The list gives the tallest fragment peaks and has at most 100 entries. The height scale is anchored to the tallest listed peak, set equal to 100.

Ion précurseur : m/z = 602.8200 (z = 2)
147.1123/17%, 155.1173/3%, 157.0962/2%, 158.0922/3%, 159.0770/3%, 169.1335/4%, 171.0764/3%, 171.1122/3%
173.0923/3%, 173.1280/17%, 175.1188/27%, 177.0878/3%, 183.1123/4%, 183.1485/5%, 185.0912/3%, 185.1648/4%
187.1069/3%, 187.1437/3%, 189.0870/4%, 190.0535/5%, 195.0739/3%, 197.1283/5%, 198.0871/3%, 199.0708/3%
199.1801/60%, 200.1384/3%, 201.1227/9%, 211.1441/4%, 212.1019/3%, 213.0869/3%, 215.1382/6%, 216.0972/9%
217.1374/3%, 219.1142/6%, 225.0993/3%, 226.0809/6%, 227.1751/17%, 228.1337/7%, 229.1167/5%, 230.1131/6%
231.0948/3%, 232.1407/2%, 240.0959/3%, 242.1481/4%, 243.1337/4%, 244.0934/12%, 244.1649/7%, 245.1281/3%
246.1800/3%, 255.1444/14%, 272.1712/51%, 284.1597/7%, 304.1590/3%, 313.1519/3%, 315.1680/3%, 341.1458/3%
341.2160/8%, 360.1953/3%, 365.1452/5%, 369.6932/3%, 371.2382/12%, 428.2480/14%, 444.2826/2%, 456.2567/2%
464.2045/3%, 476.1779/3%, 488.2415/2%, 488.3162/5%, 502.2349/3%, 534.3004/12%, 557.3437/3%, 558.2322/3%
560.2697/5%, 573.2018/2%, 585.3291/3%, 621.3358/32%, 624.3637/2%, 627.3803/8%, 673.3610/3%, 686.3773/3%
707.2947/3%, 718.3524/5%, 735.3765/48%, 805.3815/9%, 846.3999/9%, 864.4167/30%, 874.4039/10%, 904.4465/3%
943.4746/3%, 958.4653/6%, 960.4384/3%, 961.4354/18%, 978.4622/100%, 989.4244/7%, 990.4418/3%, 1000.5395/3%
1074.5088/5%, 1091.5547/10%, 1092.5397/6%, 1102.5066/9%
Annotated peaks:
- y1, 175.1188
- y2, 272.1712
- y3, 371.2382
- y4, 534.3004
- y5, 621.3358
- y6, 735.3765
- y7, 864.4167
- y8, 978.4622
- y9, 1091.5547
- b2, 227.1751
- b3, 341.2160
- y1-17, 158.0922
- y2-17, 255.1444
- y6-17, 718.3524
- y7-18, 846.3999
- y8-18, 960.4384
- y8-17, 961.4354
- y9-17, 1074.5088
- a2, 199.1801
- internal-VP-28, 169.1335
- internal-VP, 197.1283
- internal-LN-28, 200.1384
- internal-NE-28, 216.0972
- internal-NE-18, 226.0809
- internal-LN, 228.1337
- internal-NE, 244.0934
- internal-NSY, 365.1452
Peptide call: LLNENSYVPR
Confidence: 99%
Alternative assignments: n/a
Explained intensity: 61%; Cleavages seen: 9 of 9; From protein: Transferrin receptor protein 1 (TFRC, P02786); Position in protein: 146-155; Precursor neutral mass: 1203.625 Da; Residues the ladder does not order: none

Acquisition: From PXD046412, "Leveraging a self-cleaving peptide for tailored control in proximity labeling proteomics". Sample from Homo sapiens. Experimental condition: material: cells; extract: streptavidin pull-down of biotinylated proteins. Enzymatic digestion was performed using trypsin. The instrument was Q Exactive HF. Peaks come from MaxQuant's processed lists, in which most multiply charged fragments are given as 1+.